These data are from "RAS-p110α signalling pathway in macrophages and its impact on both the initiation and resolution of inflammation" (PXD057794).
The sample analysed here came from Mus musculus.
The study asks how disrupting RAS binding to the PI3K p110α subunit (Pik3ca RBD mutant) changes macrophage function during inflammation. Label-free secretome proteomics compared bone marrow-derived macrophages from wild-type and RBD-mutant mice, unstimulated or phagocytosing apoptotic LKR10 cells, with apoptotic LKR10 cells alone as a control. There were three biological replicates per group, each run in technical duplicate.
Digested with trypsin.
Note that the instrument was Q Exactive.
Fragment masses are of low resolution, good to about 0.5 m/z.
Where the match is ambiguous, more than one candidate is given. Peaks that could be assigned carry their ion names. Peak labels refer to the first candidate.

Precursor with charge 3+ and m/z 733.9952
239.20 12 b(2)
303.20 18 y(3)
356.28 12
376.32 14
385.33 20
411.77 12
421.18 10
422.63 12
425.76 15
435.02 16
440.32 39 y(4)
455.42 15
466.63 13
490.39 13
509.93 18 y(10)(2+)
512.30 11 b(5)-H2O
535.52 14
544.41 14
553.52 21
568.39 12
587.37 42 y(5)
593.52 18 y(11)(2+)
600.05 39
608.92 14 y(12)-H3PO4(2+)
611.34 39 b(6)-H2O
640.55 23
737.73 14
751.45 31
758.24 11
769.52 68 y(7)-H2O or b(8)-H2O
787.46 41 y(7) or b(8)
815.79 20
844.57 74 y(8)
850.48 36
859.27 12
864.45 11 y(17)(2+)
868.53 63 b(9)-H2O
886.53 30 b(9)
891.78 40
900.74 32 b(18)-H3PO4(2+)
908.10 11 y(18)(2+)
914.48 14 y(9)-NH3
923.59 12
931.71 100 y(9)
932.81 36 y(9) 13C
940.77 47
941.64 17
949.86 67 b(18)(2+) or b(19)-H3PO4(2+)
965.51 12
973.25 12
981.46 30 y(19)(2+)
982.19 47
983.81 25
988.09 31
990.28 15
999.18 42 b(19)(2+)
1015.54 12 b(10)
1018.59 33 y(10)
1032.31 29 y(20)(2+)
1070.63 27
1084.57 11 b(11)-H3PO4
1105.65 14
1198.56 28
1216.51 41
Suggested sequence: HTFSGVASVES[Phospho]SSGEAFHVGK
Est. probability: 90%
Mods: phosphorylation on S11; Elemental formula: C92H139N26O35P; Calculated mass: 2198.9634 Da; Intensity explained: 55%; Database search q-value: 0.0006; Source protein: Alpha-2-HS-glycoprotein (AHSG, P12763); Taxon: Bos taurus; Observed mass: 2198.964 Da; Residues whose order the peaks leave open: G5-V9, G14-A16, G20-K21